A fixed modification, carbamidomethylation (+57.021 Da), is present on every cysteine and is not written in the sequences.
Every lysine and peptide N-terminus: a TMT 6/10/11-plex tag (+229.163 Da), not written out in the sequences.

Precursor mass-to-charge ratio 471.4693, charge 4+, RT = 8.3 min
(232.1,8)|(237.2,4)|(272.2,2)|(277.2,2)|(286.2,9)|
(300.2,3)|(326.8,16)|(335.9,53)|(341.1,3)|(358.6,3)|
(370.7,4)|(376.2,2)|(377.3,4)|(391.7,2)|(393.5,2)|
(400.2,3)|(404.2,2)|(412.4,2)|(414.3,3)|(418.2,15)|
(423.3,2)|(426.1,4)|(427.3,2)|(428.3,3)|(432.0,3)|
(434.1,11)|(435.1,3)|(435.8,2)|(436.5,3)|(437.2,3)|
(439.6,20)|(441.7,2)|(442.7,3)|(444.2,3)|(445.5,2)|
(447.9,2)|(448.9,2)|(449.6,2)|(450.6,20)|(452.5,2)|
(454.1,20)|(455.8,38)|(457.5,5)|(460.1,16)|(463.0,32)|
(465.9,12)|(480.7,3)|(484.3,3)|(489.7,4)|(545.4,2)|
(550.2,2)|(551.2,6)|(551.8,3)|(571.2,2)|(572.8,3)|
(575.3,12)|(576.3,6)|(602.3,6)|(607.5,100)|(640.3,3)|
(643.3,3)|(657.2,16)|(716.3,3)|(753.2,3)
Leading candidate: SRAEM[Oxidation]YDDVHSDGR
Est. probability: 0.90
Error: +0.1 ppm; Intensity explained: 41%; Bond coverage: 5 of 13; Species: Homo sapiens; Precursor neutral mass: 1881.848 Da
Annotated peaks:
(232.1,8) "y(2)"|(237.2,4) "unknown"|(272.2,2) "unknown"|(277.2,2) "unknown"|(286.2,9) "y(5)++"|
(300.2,3) "unknown"|(326.8,16) "unknown"|(335.9,53) "y(6)++"|(341.1,3) "unknown"|(358.6,3) "unknown"|
(370.7,4) "unknown"|(376.2,2) "unknown"|(377.3,4) "unknown"|(391.7,2) "unknown"|(393.5,2) "unknown"|
(400.2,3) "unknown"|(404.2,2) "unknown"|(412.4,2) "unknown"|(414.3,3) "unknown"|(418.2,15) "unknown"|
(423.3,2) "unknown"|(426.1,4) "unknown"|(427.3,2) "unknown"|(428.3,3) "unknown"|(432.0,3) "unknown"|
(434.1,11) "y(4)"|(435.1,3) "y(4) isotope"|(435.8,2) "unknown"|(436.5,3) "unknown"|(437.2,3) "unknown"|
(439.6,20) "unknown"|(441.7,2) "unknown"|(442.7,3) "unknown"|(444.2,3) "unknown"|(445.5,2) "unknown"|
(447.9,2) "unknown"|(448.9,2) "unknown"|(449.6,2) "unknown"|(450.6,20) "y(8)++"|(452.5,2) "unknown"|
(454.1,20) "unknown"|(455.8,38) "unknown"|(457.5,5) "unknown"|(460.1,16) "unknown"|(463.0,32) "unknown"|
(465.9,12) "unknown"|(480.7,3) "unknown"|(484.3,3) "unknown"|(489.7,4) "unknown"|(545.4,2) "unknown"|
(550.2,2) "unknown"|(551.2,6) "unknown"|(551.8,3) "unknown"|(571.2,2) "y(5)"|(572.8,3) "unknown"|
(575.3,12) "unknown"|(576.3,6) "unknown"|(602.3,6) "unknown"|(607.5,100) "b(8)++"|(640.3,3) "unknown"|
(643.3,3) "unknown"|(657.2,16) "b(9)++"|(716.3,3) "unknown"|(753.2,3) "unknown"

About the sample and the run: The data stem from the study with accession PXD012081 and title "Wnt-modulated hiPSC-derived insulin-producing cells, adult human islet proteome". Species of origin: Homo sapiens. Conditions of this sample: run type: fraction series; material: hiPSC-derived pancreatic endocrine cells and adult pancreatic islets (mixed in TMT pool); extract: basic pH reversed-phase peptide fraction. Digestion of the proteins employed trypsin. Tandem mass spectra were obtained on Orbitrap Fusion by means of CID fragmentation. Fragments were measured at unit resolution, so match them within 0.5 m/z.